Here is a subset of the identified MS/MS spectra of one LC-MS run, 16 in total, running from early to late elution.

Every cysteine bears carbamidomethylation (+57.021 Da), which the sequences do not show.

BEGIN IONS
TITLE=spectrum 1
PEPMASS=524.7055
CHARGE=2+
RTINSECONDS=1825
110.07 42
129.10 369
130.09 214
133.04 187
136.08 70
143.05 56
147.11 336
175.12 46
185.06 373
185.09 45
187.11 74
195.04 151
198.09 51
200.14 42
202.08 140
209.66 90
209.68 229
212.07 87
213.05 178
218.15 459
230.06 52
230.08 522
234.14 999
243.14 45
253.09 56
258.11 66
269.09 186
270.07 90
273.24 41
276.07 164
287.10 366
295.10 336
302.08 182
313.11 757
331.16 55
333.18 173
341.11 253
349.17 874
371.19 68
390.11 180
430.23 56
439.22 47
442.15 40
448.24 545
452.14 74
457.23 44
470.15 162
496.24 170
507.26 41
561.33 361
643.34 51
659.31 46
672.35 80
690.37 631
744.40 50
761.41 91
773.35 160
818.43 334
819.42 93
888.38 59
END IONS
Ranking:
1) CDNYYDAK | near certain, 99%
PTMs: only the fixed ones
Calculated mass: 1047.3968 Da
Stretches of unproven order: none
Ion assignments: 218.15 -> y2, 129.10 -> y1-H2O, 147.11 -> y1, 130.09 -> y1-NH3, 133.04 -> a1, 390.11 -> b3, 333.18 -> y3, 496.24 -> y4, 276.07 -> b2, 773.35 -> y6, 136.08 -> imm. Y, 888.38 -> y7, 659.31 -> y5, 200.14 -> y2-H2O

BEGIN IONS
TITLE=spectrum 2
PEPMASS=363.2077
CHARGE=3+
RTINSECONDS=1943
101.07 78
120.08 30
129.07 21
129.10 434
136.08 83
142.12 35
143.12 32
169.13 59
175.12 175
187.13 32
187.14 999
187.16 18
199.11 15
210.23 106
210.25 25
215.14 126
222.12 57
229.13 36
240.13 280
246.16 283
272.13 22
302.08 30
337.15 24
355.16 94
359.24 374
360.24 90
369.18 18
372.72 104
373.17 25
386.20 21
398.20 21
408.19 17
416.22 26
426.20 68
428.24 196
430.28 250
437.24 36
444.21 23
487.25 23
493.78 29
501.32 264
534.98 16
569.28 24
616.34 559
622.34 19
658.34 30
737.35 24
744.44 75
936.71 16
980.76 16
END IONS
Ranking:
1) TIEKDAALAR | near certain, 99%
PTMs: none
Calculated mass: 1086.6033 Da
Stretches of unproven order: none
Ion assignments: 187.14 -> a2, 616.34 -> y6, 359.24 -> y3, 246.16 -> y2, 501.32 -> y5, 430.28 -> y4, 428.24 -> y8-H2O^2+, 175.12 -> y1, 215.14 -> b2, 372.72 -> y7^2+, 744.44 -> y7, 437.24 -> y8^2+, 229.13 -> y2-NH3, 658.34 -> b6, 493.78 -> y9^2+, 444.21 -> internal-EKDA, 386.20 -> internal-KDAA

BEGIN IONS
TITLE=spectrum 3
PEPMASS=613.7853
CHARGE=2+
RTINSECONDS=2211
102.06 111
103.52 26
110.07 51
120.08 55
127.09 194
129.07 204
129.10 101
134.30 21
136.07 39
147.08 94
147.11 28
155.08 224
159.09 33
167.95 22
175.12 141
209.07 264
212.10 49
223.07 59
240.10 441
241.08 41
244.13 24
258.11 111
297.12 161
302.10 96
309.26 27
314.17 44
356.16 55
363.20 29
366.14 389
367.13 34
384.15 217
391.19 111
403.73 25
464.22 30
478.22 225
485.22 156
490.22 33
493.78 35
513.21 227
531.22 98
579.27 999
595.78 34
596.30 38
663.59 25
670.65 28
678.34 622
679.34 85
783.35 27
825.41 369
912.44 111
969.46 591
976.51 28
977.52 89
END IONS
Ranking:
1) EQGSFVTSSER | near certain, 99%
PTMs: none
Calculated mass: 1225.5575 Da
Stretches of unproven order: E1-Q2, S9-E10
Ion assignments: 579.27 -> y5, 678.34 -> y6, 969.46 -> y9, 240.10 -> b2-H2O, 825.41 -> y7, 478.22 -> y4, 384.15 -> b4-H2O, 297.12 -> b3-H2O, 175.12 -> y1, 912.44 -> y8, 102.06 -> a1, 391.19 -> y3, 258.11 -> b2, 531.22 -> b5-H2O, 120.08 -> imm. F, 241.08 -> b2-NH3

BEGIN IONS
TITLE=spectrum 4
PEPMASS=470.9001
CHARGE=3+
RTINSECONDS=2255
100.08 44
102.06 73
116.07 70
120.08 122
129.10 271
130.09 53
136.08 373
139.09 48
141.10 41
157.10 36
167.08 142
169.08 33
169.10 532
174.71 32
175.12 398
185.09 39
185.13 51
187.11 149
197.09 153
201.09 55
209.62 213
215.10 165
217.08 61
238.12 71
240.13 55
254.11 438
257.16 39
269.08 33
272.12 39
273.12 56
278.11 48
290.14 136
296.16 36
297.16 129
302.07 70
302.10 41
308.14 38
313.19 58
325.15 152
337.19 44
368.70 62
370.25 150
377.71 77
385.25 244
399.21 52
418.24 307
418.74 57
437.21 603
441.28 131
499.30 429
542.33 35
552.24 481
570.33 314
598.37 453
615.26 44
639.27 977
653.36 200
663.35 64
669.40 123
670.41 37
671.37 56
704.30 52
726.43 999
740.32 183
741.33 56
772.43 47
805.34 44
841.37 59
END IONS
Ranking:
1) KQIAETTSDFDR | near certain, 99%
PTMs: none
Calculated mass: 1409.6787 Da
Stretches of unproven order: K1-Q2
Ion assignments: 639.27 -> y5, 437.21 -> y3, 552.24 -> y4, 175.12 -> y1, 570.33 -> b5, 653.36 -> b6-H2O, 740.32 -> y6, 370.25 -> b3, 290.14 -> y2, 441.28 -> b4, 120.08 -> b2-H2O^2+, 377.71 -> b7-H2O^2+, 102.06 -> imm. E, 841.37 -> y7, 313.19 -> internal-QIA, 273.12 -> y2-NH3, 671.37 -> b6, 240.13 -> b2-NH3, 772.43 -> b7, 257.16 -> b2, 542.33 -> a5

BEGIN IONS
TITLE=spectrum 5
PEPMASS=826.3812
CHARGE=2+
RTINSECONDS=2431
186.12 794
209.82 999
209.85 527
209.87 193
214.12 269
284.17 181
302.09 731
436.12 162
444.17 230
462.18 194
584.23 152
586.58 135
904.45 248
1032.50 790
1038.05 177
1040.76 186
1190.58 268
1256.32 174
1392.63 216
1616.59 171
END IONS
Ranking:
1) TGTSDSAGADFTGTVHK | very likely, 90%
PTMs: none
Calculated mass: 1650.7485 Da
Stretches of unproven order: T1-T3, S4-D5, S6-A7, G8-A9, D10-V15, H16-K17
Ion assignments: 1032.50 -> y10, 1190.58 -> y12, 904.45 -> y8, 444.17 -> b5-H2O, 1392.63 -> y14, 462.18 -> b5, 284.17 -> y2

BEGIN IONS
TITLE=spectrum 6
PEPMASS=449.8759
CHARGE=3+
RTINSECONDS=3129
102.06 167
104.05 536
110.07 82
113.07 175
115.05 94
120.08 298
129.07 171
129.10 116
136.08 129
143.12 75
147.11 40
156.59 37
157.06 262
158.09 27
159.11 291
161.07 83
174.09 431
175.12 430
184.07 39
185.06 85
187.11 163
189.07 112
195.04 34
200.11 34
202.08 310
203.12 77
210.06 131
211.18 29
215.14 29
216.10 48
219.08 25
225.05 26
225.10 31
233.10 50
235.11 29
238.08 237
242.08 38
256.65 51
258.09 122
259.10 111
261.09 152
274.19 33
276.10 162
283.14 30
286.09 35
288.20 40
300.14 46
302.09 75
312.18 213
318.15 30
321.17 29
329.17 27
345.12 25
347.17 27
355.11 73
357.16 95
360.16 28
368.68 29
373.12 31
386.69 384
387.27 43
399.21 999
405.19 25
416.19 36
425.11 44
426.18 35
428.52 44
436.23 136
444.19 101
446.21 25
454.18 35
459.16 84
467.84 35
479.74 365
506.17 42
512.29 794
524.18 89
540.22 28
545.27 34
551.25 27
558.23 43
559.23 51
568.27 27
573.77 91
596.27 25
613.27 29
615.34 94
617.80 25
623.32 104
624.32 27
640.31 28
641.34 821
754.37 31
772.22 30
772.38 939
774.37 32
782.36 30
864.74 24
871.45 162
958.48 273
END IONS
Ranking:
1) NSGMSVMEISHR | near certain, 99%
PTMs: none
Calculated mass: 1346.6071 Da
Stretches of unproven order: N1-S2
Ion assignments: 399.21 -> y3, 772.38 -> y6, 641.34 -> y5, 512.29 -> y4, 104.05 -> imm. M, 174.09 -> a2, 175.12 -> y1, 386.69 -> y6^2+, 479.74 -> y8^2+, 202.08 -> b2, 159.11 -> internal-SV-CO, 958.48 -> y8, 312.18 -> y2, 102.06 -> imm. E, 187.11 -> internal-SV, 276.10 -> internal-SGM, 871.45 -> y7, 261.09 -> internal-ME, 436.23 -> y7^2+, 258.09 -> internal-SGM-H2O, 189.07 -> internal-GM, 259.10 -> b3, 623.32 -> y5-H2O, 573.77 -> y10^2+, 185.06 -> b2-NH3, 459.16 -> b5-H2O, 161.07 -> internal-GM-CO, 110.07 -> imm. H, 256.65 -> y4^2+, 233.10 -> internal-ME-CO, 300.14 -> internal-MSV-H2O, 558.23 -> b6-H2O, 184.07 -> b2-H2O, 242.08 -> b3-NH3, 156.59 -> y2^2+, 545.27 -> y9^2+, 200.11 -> y3^2+, 373.12 -> b4-NH3, 225.10 -> internal-SH, 754.37 -> y6-H2O, 318.15 -> internal-MSV, 321.17 -> y5^2+, 360.16 -> internal-VME, 624.32 -> y5-NH3, 158.09 -> y1-NH3, 219.08 -> internal-MS

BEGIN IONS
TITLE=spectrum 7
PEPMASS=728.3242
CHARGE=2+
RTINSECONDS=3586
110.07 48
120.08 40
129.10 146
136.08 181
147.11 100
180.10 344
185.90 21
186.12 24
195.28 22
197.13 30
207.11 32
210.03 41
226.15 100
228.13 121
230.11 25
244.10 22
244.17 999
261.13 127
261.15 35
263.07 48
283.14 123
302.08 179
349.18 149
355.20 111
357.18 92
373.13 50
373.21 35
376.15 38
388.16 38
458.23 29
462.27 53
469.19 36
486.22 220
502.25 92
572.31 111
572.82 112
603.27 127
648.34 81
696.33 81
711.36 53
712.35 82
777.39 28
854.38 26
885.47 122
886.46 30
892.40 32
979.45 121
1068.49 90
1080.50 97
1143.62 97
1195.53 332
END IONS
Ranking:
1) IM(+15.99)DTSDEWISSR | near certain, 98%
PTMs: oxidation on M2
Calculated mass: 1454.6348 Da
Stretches of unproven order: I1-M2, S10-R12
Ion assignments: 1195.53 -> y10, 349.18 -> y3, 261.13 -> b2, 979.45 -> y8, 1080.50 -> y9, 648.34 -> y5, 462.27 -> y4, 376.15 -> b3, 892.40 -> y7, 197.13 -> b2-CH4SO, 777.39 -> y6

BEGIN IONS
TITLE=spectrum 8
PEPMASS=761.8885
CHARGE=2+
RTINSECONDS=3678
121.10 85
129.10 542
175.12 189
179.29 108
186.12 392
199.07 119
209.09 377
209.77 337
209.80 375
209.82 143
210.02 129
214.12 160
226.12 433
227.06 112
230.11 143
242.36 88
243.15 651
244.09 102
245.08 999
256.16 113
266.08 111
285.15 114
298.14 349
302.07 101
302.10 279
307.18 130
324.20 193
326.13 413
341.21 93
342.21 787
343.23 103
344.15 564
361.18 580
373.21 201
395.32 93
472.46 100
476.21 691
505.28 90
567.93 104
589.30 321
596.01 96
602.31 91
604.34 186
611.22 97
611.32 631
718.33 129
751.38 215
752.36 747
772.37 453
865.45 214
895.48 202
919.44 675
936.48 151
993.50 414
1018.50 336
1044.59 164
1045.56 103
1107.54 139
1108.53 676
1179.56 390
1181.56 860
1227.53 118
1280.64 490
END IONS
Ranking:
1) NKVYVFGPNMPEK | near certain, 99%
PTMs: none
Calculated mass: 1521.7650 Da
Stretches of unproven order: N1-K2, G7-M10, P11-K13
Ion assignments: 1181.56 -> y10, 342.21 -> b3, 919.44 -> y8, 243.15 -> b2, 129.10 -> y1-H2O, 1280.64 -> y11, 772.37 -> y7, 226.12 -> b2-NH3, 1018.50 -> y9, 373.21 -> y3, 324.20 -> b3-H2O, 604.34 -> b5, 505.28 -> b4

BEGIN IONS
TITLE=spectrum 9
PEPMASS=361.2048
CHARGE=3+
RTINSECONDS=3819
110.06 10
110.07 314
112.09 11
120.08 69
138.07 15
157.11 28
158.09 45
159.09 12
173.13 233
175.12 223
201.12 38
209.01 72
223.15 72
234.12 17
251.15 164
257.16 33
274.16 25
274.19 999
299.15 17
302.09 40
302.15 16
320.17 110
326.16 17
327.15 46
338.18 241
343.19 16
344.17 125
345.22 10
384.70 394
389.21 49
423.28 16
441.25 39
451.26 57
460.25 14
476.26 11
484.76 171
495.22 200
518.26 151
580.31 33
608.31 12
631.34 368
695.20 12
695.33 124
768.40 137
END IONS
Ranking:
1) ISLHLEDVR | near certain, 99%
PTMs: none
Calculated mass: 1080.5928 Da
Stretches of unproven order: none
Ion assignments: 274.19 -> y2, 384.70 -> y6^2+, 631.34 -> y5, 110.07 -> imm. H, 338.18 -> internal-SLH, 173.13 -> a2, 175.12 -> y1, 495.22 -> internal-HLED, 484.76 -> y8^2+, 251.15 -> internal-LH, 518.26 -> y4, 768.40 -> y6, 320.17 -> internal-SLH-H2O, 223.15 -> internal-LH-CO, 451.26 -> b4, 389.21 -> y3, 158.09 -> y1-NH3, 441.25 -> y7^2+, 201.12 -> b2, 257.16 -> y2-NH3, 157.11 -> y1-H2O, 112.09 -> imm. R-NH3

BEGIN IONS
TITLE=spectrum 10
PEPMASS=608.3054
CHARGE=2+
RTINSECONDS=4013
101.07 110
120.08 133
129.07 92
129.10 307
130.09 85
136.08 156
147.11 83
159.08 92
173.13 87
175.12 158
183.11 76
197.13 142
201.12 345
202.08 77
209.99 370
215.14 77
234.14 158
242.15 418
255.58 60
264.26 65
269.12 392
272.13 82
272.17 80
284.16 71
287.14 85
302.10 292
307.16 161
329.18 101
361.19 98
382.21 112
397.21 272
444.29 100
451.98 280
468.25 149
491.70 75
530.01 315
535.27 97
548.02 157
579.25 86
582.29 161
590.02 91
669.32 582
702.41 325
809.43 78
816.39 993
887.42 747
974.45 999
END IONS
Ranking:
1) GALSAFSNAYSK | near certain, 99%
PTMs: none
Calculated mass: 1214.5932 Da
Stretches of unproven order: G1-A2
Ion assignments: 974.45 -> y9, 816.39 -> y7, 887.42 -> y8, 669.32 -> y6, 242.15 -> b3, 201.12 -> internal-LS, 129.10 -> y1-H2O, 397.21 -> y3, 582.29 -> y5, 234.14 -> y2, 136.08 -> imm. Y, 468.25 -> y4, 120.08 -> imm. F, 382.21 -> b5-H2O, 101.07 -> a2, 329.18 -> b4, 535.27 -> y10-H2O^2+, 129.07 -> b2, 159.08 -> internal-SA, 173.13 -> internal-LS-CO, 130.09 -> y1-NH3, 147.11 -> y1, 202.08 -> internal-SN, 183.11 -> internal-LS-H2O

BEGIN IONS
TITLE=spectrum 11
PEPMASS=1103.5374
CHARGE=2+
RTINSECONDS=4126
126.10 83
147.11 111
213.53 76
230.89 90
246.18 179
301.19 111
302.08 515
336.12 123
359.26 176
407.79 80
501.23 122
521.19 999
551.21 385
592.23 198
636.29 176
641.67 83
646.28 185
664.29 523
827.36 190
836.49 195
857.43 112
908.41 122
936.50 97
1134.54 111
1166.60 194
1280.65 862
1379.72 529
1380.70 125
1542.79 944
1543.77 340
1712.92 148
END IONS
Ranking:
1) GYDSAGIYVNSQDGKEYLVK | near certain, 99%
PTMs: none
Calculated mass: 2205.0590 Da
Stretches of unproven order: G1-D3, S4-A5, S11-D13, G14-Y17
Ion assignments: 1542.79 -> y13, 1280.65 -> y11, 1379.72 -> y12, 664.29 -> b7, 551.21 -> b6, 836.49 -> y7, 1166.60 -> y10, 827.36 -> b8, 646.28 -> b7-H2O, 246.18 -> y2, 359.26 -> y3, 636.29 -> a7, 1712.92 -> y15, 336.12 -> b3, 908.41 -> b9-H2O, 147.11 -> y1

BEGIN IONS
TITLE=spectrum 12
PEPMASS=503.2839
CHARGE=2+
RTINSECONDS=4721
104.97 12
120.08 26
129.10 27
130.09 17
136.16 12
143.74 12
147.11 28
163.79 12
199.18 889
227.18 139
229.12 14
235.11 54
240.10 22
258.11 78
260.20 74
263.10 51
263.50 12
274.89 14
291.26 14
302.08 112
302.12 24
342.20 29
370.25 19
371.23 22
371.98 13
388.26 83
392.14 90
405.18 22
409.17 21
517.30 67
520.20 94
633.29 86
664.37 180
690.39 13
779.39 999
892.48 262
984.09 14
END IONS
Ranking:
1) IIDFEQLK | near certain, 99%
PTMs: none
Calculated mass: 1004.5542 Da
Stretches of unproven order: none
Ion assignments: 779.39 -> y6, 199.18 -> a2, 892.48 -> y7, 664.37 -> y5, 227.18 -> b2, 520.20 -> internal-DFEQ, 392.14 -> internal-DFE, 388.26 -> y3, 258.11 -> internal-EQ, 260.20 -> y2, 517.30 -> y4, 235.11 -> internal-DF-CO, 263.10 -> internal-DF, 342.20 -> b3, 147.11 -> y1, 129.10 -> y1-H2O, 120.08 -> imm. F, 371.23 -> y3-NH3, 240.10 -> internal-EQ-H2O, 370.25 -> y3-H2O, 130.09 -> y1-NH3, 229.12 -> internal-ID

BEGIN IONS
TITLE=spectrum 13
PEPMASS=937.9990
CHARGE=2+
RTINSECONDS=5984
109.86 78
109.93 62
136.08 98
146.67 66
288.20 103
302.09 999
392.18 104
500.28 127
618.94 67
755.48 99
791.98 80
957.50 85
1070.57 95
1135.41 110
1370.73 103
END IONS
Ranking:
1) EVYIAQTLLNTEPDLR | very likely, 90%
PTMs: none
Calculated mass: 1873.9785 Da
Stretches of unproven order: E1-Y3, A5-L8, L9-E12, P13-D14, L15-R16
Ion assignments: 500.28 -> y4, 392.18 -> b3, 1370.73 -> y12, 288.20 -> y2, 136.08 -> imm. Y, 957.50 -> y8

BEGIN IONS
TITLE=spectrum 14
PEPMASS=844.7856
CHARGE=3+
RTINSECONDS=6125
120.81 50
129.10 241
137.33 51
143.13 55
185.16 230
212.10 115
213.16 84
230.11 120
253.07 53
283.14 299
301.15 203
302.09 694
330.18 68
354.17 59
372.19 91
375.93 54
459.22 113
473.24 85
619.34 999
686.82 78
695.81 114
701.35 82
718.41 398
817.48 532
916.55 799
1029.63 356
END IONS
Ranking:
1) GATAASGGKPATM(+15.99)DTGLIVVVPDFIK | very likely, 90%
PTMs: oxidation on M13
Calculated mass: 2531.3305 Da
Stretches of unproven order: G1-T3, G7-K9, P10-L17, P22-K26
Ion assignments: 619.34 -> y5, 916.55 -> y8, 817.48 -> y7, 718.41 -> y6, 1029.63 -> y9, 283.14 -> b4-H2O, 129.10 -> y1-H2O, 185.16 -> internal-IV-CO, 301.15 -> b4, 230.11 -> b3, 212.10 -> b3-H2O, 459.22 -> b6, 372.19 -> b5, 473.24 -> internal-PDFI, 213.16 -> internal-IV, 701.35 -> b9, 686.82 -> b16-H2O^2+, 330.18 -> internal-SGGK, 354.17 -> b5-H2O

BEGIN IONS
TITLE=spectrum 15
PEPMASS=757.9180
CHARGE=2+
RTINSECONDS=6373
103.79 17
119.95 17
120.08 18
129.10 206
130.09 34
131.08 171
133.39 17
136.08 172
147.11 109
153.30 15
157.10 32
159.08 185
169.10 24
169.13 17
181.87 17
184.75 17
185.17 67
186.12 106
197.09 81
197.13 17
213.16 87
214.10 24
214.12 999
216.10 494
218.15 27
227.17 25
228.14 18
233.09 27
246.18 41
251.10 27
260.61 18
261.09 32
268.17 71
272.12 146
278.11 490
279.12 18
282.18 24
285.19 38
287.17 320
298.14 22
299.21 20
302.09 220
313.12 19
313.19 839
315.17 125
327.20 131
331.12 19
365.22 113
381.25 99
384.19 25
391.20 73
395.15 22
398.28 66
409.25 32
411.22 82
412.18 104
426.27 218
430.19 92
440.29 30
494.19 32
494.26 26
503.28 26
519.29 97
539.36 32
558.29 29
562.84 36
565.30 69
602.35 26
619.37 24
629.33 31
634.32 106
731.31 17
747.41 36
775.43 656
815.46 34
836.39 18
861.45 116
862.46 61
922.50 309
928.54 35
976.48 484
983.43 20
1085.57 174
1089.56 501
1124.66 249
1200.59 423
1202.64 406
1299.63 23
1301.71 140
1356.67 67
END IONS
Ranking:
1) VNVLIDNLDCLVK | near certain, 99%
PTMs: only the fixed ones
Calculated mass: 1513.8174 Da
Stretches of unproven order: V1-N2, C10-L11
Ion assignments: 214.12 -> b2, 313.19 -> b3, 1089.56 -> y9, 976.48 -> y8, 1202.64 -> y10, 426.27 -> b4, 129.10 -> y1-H2O, 1301.71 -> y11, 327.20 -> internal-NVL, 861.45 -> y7, 147.11 -> y1, 634.32 -> y5, 186.12 -> a2, 519.29 -> y4, 213.16 -> internal-VL, 197.09 -> b2-NH3, 185.17 -> internal-VL-CO, 398.28 -> a4, 246.18 -> y2, 285.19 -> a3, 747.41 -> y6, 130.09 -> y1-NH3, 409.25 -> b4-NH3, 539.36 -> b5, 440.29 -> internal-NVLI, 227.17 -> internal-LI, 228.14 -> internal-NL
Probably mixed in: SAGVDYFPLAEFAK, charge 2, m/z 757.88; its peaks: 159.08 -> b2, 216.10 -> b3, 218.15 -> y2, 315.17 -> b4, 365.22 -> y3, 430.19 -> b5, 494.26 -> y4, 565.30 -> y5, 775.43 -> y7, 922.50 -> y8, 1085.57 -> y9, 1200.59 -> y10

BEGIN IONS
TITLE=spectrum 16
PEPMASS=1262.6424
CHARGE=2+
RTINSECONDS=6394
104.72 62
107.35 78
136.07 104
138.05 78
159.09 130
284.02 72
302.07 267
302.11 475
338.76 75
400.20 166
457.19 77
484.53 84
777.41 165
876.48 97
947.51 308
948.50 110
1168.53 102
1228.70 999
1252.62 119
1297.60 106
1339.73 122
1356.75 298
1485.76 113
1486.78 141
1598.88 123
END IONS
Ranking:
1) WVNYYEALEQPAIAVNSTAGSLK | very likely, 90%
PTMs: none
Calculated mass: 2523.2646 Da
Stretches of unproven order: W1-N3, Y4-A7, L8-E9, P11-I13, N16-K23
Ion assignments: 1228.70 -> y13, 947.51 -> y10, 1356.75 -> y14, 400.20 -> b3, 777.41 -> y8, 159.09 -> imm. W, 1598.88 -> y16, 1339.73 -> y14-NH3, 136.07 -> imm. Y, 1168.53 -> b9, 876.48 -> y9

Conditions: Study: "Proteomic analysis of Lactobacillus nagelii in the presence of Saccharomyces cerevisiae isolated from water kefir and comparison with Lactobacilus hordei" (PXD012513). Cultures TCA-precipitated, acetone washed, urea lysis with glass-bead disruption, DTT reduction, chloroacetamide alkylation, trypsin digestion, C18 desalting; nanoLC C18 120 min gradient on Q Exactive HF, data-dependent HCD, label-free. Conditions of this sample: organism: Liquorilactobacillus hordei; strain: TMW 1.1822; material: whole culture cells; treatment: none (single culture); time: 10 hour; medium: water kefir medium. Proteins were subjected to digestion with trypsin. MS2 spectra: HCD, acquired on Q Exactive HF.